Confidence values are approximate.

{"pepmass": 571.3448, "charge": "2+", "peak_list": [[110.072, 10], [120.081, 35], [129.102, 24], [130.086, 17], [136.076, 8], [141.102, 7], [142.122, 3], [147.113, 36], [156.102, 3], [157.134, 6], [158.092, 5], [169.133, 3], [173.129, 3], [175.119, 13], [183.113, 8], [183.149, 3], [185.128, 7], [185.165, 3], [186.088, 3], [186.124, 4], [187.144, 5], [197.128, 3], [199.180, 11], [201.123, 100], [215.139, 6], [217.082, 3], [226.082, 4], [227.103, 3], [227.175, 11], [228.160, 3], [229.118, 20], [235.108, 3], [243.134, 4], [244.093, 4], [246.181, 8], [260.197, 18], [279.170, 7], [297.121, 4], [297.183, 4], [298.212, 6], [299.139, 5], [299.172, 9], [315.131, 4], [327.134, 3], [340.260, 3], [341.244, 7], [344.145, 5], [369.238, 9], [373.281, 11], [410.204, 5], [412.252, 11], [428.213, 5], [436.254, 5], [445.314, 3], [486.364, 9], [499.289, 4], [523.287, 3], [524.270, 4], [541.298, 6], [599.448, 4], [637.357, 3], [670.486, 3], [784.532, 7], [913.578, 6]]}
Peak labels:
y1 +K: 147.113
y2 +I: 260.197
y3 +I: 373.281
y4 +L: 486.364
y5 +L: 599.448
y6 +A: 670.486
y7 +N: 784.532
y8 +E: 913.578
b2 +DL: 229.118
y1-H2O: 129.102
y1-NH3: 130.086
a2: 201.123
int(AL-CO): 157.134
int(NA-CO): 158.092
int(AL): 185.128
int(NA): 186.088
int(LL-CO): 199.180
int(LE-CO): 215.139
int(EN-H2O): 226.082
int(LL): 227.175
int(LE): 243.134
int(EN): 244.093
int(ENA-H2O): 297.121
int(ALL): 298.212
int(NAL): 299.172
int(ENA): 315.131
int(LLI): 340.260
int(NALL): 412.252
int(LENA): 428.213
Sequence: DLENALLIIK (99%)
Modifications: none
Calculated mass: 1140.6754 Da
Mass error: -0.3 ppm
Bond coverage: 8 of 9
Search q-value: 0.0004
Protein: Elongator complex protein 1 (LOC118273976, A0A9R0DBN2)
Residues: 807-816
Species: Spodoptera frugiperda
Order not fixed by the main ion series: D1-L2

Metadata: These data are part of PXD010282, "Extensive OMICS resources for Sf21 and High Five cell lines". Organisms in this study: Spodoptera frugiperda and Trichoplusia ni. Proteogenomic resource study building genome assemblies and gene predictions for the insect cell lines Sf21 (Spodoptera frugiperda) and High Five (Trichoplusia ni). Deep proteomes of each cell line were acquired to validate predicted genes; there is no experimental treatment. Sample conditions: strain: Sf21; material: cells; extract: tryptic peptides, high pH reversed-phase prefractionated; method: MaxQuant Andromeda peak list, HCD FTMS. The digestion used trypsin. Peaks come from MaxQuant's processed lists, in which most multiply charged fragments are given as 1+.